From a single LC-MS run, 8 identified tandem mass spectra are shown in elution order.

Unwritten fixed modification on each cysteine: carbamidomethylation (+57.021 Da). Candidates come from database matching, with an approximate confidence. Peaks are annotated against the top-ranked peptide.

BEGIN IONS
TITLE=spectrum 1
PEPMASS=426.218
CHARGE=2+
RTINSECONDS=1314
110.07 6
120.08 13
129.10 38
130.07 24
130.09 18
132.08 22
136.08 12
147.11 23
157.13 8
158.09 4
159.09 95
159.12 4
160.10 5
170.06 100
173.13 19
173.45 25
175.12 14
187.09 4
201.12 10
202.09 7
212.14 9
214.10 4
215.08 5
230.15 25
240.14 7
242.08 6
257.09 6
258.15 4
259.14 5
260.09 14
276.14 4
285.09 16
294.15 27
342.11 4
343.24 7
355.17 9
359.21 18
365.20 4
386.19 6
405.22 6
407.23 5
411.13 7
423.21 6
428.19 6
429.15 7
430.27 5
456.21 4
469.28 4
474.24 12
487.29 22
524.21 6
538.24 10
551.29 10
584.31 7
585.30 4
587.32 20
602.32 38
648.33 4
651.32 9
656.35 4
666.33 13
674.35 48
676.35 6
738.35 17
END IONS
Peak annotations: y(1) +R = 175.12, y(3) +M[Oxidation]T = 423.21, y(4) +D = 538.24, y(5) +L = 651.32, y(6) +S = 738.35, b(2) +IS = 201.12, y(1)-NH3 = 158.09, y(2)-NH3 = 259.14, y(3)-CH4SO = 359.21, y(4)-CH4SO = 474.24, y(5)-CH4SO = 587.32, y(6)-CH4SO = 674.35, a(2) = 173.13
Match: ISLDM[Oxidation]TR 0.90

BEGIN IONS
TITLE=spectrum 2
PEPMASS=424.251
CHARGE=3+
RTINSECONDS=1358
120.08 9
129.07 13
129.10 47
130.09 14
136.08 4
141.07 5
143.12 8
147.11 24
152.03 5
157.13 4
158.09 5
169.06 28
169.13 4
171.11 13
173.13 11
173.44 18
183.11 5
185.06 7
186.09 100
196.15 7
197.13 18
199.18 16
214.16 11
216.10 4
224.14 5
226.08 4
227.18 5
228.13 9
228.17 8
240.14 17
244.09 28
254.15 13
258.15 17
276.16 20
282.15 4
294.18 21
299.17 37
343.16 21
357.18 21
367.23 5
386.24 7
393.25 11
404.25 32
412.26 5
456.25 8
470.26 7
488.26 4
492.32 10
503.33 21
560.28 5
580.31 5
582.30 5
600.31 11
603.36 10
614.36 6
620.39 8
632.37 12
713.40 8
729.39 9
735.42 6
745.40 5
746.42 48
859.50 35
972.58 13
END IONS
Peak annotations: y(1) +K = 147.11, y(2) +E = 276.16, y(3) +K = 404.25, y(4) +V = 503.33, y(5) +E = 632.37, y(6) +N = 746.42, y(7) +I = 859.50, y(8) +I = 972.58, b(2) +IG = 171.11, b(3) +Q = 299.17, b(4) +I = 412.26, y(1)-H2O = 129.10, y(1)-NH3 = 130.09, y(2)-H2O = 258.15, y(3)-H2O = 386.24, y(5)-H2O = 614.36, y(6)-NH3 = 729.39, b(3)-NH3 = 282.15, a(2) = 143.12, int NEV = 343.16, int INEV = 456.25, int IINE = 470.26
Match: IGQIINEVKEK 0.99

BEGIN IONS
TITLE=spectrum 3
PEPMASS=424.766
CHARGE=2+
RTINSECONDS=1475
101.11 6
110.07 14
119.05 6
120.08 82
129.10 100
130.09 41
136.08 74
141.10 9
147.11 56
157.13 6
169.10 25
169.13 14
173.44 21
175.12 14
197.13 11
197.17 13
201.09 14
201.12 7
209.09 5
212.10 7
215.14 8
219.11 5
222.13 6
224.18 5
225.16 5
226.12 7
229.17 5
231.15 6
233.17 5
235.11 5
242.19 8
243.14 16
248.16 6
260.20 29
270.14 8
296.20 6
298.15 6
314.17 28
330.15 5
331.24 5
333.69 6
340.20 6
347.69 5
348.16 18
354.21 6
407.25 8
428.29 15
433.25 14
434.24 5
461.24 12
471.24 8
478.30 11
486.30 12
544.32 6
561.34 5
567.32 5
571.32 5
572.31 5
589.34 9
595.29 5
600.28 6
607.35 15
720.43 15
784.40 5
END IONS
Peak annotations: y(1) +K = 147.11, y(2) +I = 260.20, y(4) +AF = 478.30, y(5) +E = 607.35, y(6) +L = 720.43, b(2) +KL = 242.19, b(5) +EAF = 589.34, y(1)-H2O = 129.10, y(1)-NH3 = 130.09, b(2)-H2O = 224.18, b(2)-NH3 = 225.16, b(5)-H2O = 571.32, b(5)-NH3 = 572.31, a(1) = 101.11, int LEA = 314.17, int LEAF = 461.24, imm. F = 120.08
Match: KLEAFIK 0.98

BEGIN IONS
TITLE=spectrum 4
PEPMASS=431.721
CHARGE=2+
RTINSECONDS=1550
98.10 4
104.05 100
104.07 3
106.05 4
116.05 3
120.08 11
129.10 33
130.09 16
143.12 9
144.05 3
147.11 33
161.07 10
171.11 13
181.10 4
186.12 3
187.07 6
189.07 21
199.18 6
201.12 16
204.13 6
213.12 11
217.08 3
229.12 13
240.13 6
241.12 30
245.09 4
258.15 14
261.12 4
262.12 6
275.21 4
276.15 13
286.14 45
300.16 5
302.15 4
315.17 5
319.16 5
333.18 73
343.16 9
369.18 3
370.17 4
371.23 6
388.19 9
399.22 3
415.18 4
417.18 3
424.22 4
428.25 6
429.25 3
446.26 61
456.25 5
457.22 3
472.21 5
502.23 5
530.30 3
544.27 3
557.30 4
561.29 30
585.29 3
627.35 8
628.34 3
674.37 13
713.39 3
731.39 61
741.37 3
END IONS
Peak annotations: y(1) +K = 147.11, y(2) +E = 276.15, y(3) +G = 333.18, y(4) +I = 446.26, y(5) +D = 561.29, y(6) +L = 674.37, y(7) +G = 731.39, b(2) +MG = 189.07, b(3) +L = 302.15, b(4) +D = 417.18, y(1)-H2O = 129.10, y(1)-NH3 = 130.09, y(2)-H2O = 258.15, y(3)-H2O = 315.17, y(4)-H2O = 428.25, y(7)-H2O = 713.39, a(2) = 161.07, int GL-CO = 143.12, int GL = 171.11, int GE = 187.07, int LD-CO = 201.12, int LD = 229.12, int GLD = 286.14, int IGE = 300.16, int GLDI = 399.22, int DIGE = 415.18, imm. M = 104.05
Match: MGLDIGEK 0.99

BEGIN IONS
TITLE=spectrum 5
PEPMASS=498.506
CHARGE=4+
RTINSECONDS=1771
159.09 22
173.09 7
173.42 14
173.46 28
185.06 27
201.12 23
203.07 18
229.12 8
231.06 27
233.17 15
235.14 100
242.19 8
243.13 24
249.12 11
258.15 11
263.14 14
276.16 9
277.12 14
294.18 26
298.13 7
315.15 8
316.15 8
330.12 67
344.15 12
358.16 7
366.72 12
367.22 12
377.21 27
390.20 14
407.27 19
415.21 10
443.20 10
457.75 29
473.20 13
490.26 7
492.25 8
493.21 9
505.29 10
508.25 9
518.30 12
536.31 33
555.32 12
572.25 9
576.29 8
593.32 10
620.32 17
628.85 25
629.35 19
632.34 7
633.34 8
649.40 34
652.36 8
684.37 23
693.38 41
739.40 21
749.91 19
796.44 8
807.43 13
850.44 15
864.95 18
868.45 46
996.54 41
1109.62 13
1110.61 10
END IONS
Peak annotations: y(2) +EK = 276.16, y(3) +T = 377.21, y(4) +K = 505.29, y(5) +F = 652.36, y(6) +S = 739.40, y(7) +E = 868.45, y(8) +K = 996.54, y(9) +I = 1109.62, y(9)++ = 555.32, y(10)++ +F = 628.85, y(11)++ +E = 693.38, y(12)++ +I = 749.91, y(13)++ +D = 807.43, y(14)++ +D = 864.95, b(2) +YV = 263.14, y(2)-H2O = 258.15, y(7)-H2O = 850.44, y(8)-NH3++ = 490.26, y(11)-H2O++ = 684.37, a(2) = 235.14, int DI-CO = 201.12, int DD-CO = 203.07, int DI = 229.12, int DD = 231.06, int IK = 242.19, int IE = 243.13, int EF-CO = 249.12, int EF = 277.12, int DDI = 344.15, int DIE = 358.16, int KESF = 492.25, int EFIK = 518.30
Match: YVDDIEFIKESFKTEK 0.99

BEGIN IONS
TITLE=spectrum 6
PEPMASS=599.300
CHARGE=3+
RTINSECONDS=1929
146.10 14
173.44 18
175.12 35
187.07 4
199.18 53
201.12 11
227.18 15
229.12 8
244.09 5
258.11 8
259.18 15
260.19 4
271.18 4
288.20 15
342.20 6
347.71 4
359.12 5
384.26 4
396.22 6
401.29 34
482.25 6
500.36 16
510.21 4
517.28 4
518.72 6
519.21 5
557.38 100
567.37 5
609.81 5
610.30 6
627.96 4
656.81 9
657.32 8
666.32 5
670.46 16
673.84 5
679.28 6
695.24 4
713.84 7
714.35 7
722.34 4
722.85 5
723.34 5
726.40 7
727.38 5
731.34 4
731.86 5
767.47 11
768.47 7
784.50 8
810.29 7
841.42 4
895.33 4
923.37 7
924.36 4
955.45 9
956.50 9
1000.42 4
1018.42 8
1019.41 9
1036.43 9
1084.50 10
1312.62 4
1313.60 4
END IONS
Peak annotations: y(1) +R = 175.12, y(5) = 726.40, y(7) +ND = 955.45, y(8) +E = 1084.50, y(10) +DI = 1312.62, y(10)++ = 656.81, b(3) +AGE = 258.11, b(8) = 841.42
Match: AGELIDIENDFEFKR 0.90

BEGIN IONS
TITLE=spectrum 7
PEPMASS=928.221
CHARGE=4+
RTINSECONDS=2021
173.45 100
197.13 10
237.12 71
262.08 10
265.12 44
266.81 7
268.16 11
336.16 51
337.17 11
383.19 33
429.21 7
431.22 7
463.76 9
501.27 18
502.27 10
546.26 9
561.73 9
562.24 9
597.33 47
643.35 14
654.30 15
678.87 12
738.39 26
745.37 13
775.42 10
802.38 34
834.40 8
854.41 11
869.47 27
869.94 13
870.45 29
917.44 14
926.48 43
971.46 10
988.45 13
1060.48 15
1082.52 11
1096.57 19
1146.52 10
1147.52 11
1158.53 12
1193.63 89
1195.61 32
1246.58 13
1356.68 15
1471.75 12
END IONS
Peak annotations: y(7) = 869.47, y(8) +G = 926.48, y(10) +GI = 1096.57, y(11) +P = 1193.63, y(11)++ = 597.33, y(12) +Y = 1356.68, y(13) +D = 1471.75, y(16)++ +PGL = 869.94, b(2) +TY = 265.12, b(3) +A = 336.16, b(12)-H2O++ = 654.30, b(15)-NH3++ = 834.40, a(2) = 237.12, int PV = 197.13, int PGL = 268.16, int PGLD = 383.19
Match: TYALFNEDGSVKPVYSISPGLDYPGIGPEHAFLR 0.90

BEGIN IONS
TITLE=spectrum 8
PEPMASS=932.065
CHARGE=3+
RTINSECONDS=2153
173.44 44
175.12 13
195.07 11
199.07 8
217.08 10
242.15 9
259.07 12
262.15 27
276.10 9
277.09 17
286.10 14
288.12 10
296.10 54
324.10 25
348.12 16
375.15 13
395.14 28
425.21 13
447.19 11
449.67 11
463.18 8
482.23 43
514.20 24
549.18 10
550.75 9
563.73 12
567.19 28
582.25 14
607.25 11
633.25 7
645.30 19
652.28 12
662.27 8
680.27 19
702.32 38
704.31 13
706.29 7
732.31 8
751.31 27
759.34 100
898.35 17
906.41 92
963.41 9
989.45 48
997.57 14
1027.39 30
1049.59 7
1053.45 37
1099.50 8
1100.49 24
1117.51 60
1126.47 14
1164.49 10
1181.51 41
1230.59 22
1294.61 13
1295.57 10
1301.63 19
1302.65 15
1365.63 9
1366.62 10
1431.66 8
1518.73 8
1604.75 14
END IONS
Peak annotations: y(1) +R = 175.12, y(2) +S = 262.15, y(3) +Y = 425.21, y(4) +G = 482.23, y(5) +Y = 645.30, y(6) +G = 702.32, y(7) +G = 759.34, y(8) +F = 906.41, y(9) +M[Oxidation] = 1053.45, y(10) +Q = 1181.51, y(11) +I = 1294.61, y(12) +A = 1365.63, b(2) +CY = 324.10, b(3) +A = 395.14, b(5) +GD = 567.19, b(6) +I = 680.27, b(7) +A = 751.31, b(8) +M[Oxidation] = 898.35, b(9) +E = 1027.39, b(10) +V = 1126.47, y(9)-CH4SO = 989.45, y(10)-CH4SO = 1117.51, y(10)-NH3 = 1164.49, y(10)-H2O++ = 582.25, y(11)-CH4SO = 1230.59, y(12)-CH4SO = 1301.63, b(5)-H2O = 549.18, b(6)-H2O = 662.27, a(2) = 296.10, a(6) = 652.28, int M[Oxidation]E-H2O = 259.07, int QM[Oxidation] = 276.10, int M[Oxidation]E = 277.09, int SEA = 288.12, int AM[Oxidation]E = 348.12, int DIAM[Oxidation] = 447.19
Match: CYAGDIAM[Oxidation]EVSSEAIQM[Oxidation]FGGYGYSR 0.99

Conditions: The sample was obtained from Fusobacterium nucleatum subsp. nucleatum ATCC 23726. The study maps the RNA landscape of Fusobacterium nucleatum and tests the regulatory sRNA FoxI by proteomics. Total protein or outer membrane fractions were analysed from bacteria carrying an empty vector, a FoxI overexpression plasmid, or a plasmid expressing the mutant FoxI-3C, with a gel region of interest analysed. The sample: strain: ATCC 23726. The protease here was trypsin. The fragmentation method was HCD, and the measurements were made on Orbitrap Fusion.